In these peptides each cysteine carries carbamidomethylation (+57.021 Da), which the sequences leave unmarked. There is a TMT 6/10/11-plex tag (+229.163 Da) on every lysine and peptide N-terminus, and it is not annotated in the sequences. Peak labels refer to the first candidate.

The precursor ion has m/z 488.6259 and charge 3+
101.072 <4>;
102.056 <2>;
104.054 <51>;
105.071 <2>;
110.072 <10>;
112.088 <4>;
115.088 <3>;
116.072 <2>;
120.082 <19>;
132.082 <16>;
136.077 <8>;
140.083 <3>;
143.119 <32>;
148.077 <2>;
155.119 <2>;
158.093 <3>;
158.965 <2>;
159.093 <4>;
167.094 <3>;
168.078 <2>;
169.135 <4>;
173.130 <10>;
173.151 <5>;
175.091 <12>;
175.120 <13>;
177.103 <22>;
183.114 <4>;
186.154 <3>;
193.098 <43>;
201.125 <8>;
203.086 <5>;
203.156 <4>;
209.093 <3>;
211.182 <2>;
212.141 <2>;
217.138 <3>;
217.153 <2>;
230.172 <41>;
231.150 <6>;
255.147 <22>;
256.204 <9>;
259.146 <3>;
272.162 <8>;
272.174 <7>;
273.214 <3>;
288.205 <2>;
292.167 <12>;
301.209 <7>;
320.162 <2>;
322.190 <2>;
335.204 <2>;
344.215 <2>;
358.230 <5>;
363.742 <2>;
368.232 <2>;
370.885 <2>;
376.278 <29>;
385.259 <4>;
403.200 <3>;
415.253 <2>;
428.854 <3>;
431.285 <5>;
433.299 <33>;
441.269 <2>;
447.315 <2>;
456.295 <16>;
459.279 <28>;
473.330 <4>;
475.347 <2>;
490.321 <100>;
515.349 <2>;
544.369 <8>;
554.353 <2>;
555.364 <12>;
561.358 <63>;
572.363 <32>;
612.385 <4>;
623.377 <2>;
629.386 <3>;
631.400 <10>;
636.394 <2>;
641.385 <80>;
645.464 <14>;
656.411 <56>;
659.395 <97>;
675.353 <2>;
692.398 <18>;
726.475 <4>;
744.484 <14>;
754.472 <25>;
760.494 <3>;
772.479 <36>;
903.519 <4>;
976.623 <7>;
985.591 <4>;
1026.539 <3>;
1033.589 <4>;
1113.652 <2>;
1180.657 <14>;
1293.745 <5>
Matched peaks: 104.054 immonium M; 173.130 int(LS-28); 175.091 int(MA-28); 183.114 int(LS-18); 201.125 int(LS); 203.086 int(MA); 217.153 y2^2; 230.172 cleaved tag; 272.162 int(GTL); 273.214 a1; 301.209 b1; 358.230 b2; 376.278 y1; 403.200 int(SIMA); 431.285 a3; 433.299 y2; 441.269 b3-18; 459.279 b3; 490.321 y3; 544.369 a4; 554.353 b4-18; 561.358 y4; 572.363 b4; 631.400 a5; 641.385 b5-18; 659.395 b5; 692.398 y5; 744.484 a6; 754.472 b6-18; 772.479 b6; 903.519 b7
Proposed peptides:
1. AGTLSIMAGGK (very strong, 99%)
Modified residues: only the fixed ones | Molecular formula: C58[13C]8H116N14[15N]2O18S | Calculated mass: 1462.8583 Da | Matched intensity: 61% | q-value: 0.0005 | Protein: 2-hydroxy-3-oxopropionate reductase (H16_B0941, Q0K2P2) | Protein positions: 132-142 | Stretches of unproven order: none

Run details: Material from Cupriavidus necator H16 was analysed. Sample conditions: strain: H16; material: cells. Enzyme: trypsin. The measurements were made on Q Exactive. Where isotope peaks gave a fragment's charge, it was converted to its singly charged m/z.